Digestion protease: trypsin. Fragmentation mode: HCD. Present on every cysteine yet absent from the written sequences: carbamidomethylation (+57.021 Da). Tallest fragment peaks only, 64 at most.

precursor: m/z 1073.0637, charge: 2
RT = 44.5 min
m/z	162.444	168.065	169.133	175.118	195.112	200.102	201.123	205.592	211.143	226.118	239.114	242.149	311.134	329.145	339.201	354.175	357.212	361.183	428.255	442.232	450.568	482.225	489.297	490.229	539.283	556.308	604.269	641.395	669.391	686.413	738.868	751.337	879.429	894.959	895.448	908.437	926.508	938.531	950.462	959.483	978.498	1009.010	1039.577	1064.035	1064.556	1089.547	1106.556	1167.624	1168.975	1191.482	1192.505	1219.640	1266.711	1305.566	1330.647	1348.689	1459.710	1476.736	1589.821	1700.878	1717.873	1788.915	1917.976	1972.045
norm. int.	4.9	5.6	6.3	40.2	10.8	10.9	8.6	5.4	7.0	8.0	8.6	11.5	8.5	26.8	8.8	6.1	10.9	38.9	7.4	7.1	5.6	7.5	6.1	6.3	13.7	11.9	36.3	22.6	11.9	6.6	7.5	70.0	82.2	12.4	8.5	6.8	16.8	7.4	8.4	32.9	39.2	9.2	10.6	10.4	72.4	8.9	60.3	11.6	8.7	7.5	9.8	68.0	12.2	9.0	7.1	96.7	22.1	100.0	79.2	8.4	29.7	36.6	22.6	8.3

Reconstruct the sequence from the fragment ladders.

Precursor (2+) at m/z 1073.0637: neutral mass 2144.113 Da.

y series, C-terminal end first, starting from the mass of water plus a proton (19.018):
y1 175.118: +156.100 = R
y ion 361.183: +186.065 = perhaps W, or A + D, or E + G (order unknown)
y ion 490.229: +129.046 = E
y ion 604.269: +114.040 = N
y ion 751.337: +147.068 = F
y ion 879.429: +128.092 = K
y ion 978.498: +99.069 = V
y ion 1106.556: +128.058 = Q
y ion 1219.640: +113.084 = L/I
y ion 1348.689: +129.049 = E
y ion 1476.736: +128.047 = Q
y ion 1589.821: +113.085 = L/I
y ion 1717.873: +128.052 = Q
y ion 1788.915: +71.042 = A
y ion 1917.976: +129.061 = E
End of the y ladder to MH+: 227.14 = perhaps A + R, or K + V, or L/I + N, or Q + V (order unknown)

b ions read from the N-terminal end; the starting point is a proton (1.007):
b ion 357.212: +356.205 = residues not identified by this step
b ion 428.255: +71.043 = A
b ion 556.308: +128.053 = Q
b ion 669.391: +113.083 = L/I
b ion 926.508: +257.117 = perhaps A + W, or E + Q (order unknown)
b ion 1039.577: +113.069 = L/I
b ion 1167.624: +128.047 = Q
b ion 1266.711: +99.087 = V

Combined: (227.14 Da)EAQLQELQVKFNE(186.065 Da)R. These steps give only the mass of each gap. L stands for leucine or isoleucine, which have the same mass.

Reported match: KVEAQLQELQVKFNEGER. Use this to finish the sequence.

227.14: KV, 227.163 by calculation
186.065: GE, 186.064 by calculation
The whole peptide comes to 2144.123 Da, against 2144.113 measured.

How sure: 0.99
Annotation: {"175.118": "y1", "200.102": "int. AQ", "211.143": "b2-NH3", "242.149": "int. QL", "311.134": "int. EAQ-H2O", "329.145": "int. EAQ", "339.201": "b3-H2O", "357.212": "b3", "361.183": "y3", "428.255": "b4", "490.229": "y4", "539.283": "b5-NH3", "556.308": "b5", "604.269": "y5", "641.395": "a6", "669.391": "b6", "738.868": "y12(2+)", "751.337": "y6", "879.429": "y7", "894.959": "y15(2+)", "926.508": "b8", "959.483": "y16(2+)", "978.498": "y8", "1009.010": "y17(2+)", "1039.577": "b9", "1064.556": "prec-NH3(2+)", "1089.547": "y9-NH3", "1106.556": "y9", "1167.624": "b10", "1219.640": "y10", "1266.711": "b11", "1348.689": "y11", "1459.710": "y12-NH3", "1476.736": "y12", "1589.821": "y13", "1700.878": "y14-NH3", "1717.873": "y14", "1788.915": "y15", "1917.976": "y16"}